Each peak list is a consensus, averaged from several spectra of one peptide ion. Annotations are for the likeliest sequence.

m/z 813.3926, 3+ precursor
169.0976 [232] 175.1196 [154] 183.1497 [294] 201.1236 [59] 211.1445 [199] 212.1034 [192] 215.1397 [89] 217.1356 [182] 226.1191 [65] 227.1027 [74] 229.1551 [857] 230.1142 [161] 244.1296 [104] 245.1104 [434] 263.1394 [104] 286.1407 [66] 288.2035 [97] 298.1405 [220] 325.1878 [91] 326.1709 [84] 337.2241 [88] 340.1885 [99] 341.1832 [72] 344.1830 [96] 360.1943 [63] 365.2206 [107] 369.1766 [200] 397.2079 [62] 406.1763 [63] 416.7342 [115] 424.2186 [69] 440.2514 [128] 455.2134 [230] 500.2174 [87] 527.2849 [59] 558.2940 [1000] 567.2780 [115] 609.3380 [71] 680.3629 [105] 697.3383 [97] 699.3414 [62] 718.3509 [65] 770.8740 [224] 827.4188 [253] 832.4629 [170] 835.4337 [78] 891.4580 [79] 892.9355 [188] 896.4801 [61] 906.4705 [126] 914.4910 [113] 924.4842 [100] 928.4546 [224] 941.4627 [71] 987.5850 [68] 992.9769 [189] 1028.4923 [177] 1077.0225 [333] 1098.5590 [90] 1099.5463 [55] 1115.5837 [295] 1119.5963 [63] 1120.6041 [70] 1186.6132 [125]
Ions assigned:
175.12 → y1
286.14 → b3
298.14 → internal-PAE
369.18 → internal-PAEA
416.73 → y6++
424.22 → internal-LFY
500.22 → internal-PAEAM
558.29 → y9++
697.34 → y11++
718.35 → y18+++
770.87 → y12++
827.42 → y13++
832.46 → y6
892.94 → y14++
928.45 → y15++
992.98 → y16++
1028.49 → y17++
1077.02 → y18++
1098.56 → y9-NH3
1099.55 → y9-NH3 iso1
1115.58 → y9
Likeliest peptide: DGLPAEAMLFYDPADMAWLRR
Match probability: 99%
Close rivals: -
PTMs: none | Calculated mass: 2437.1559 Da | Intensity explained: 43% | From protein: ATP-dependent DNA helicase RecQ (recQ, P15043)

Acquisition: The sample material stems from Escherichia coli. Fragmentation was done with HCD.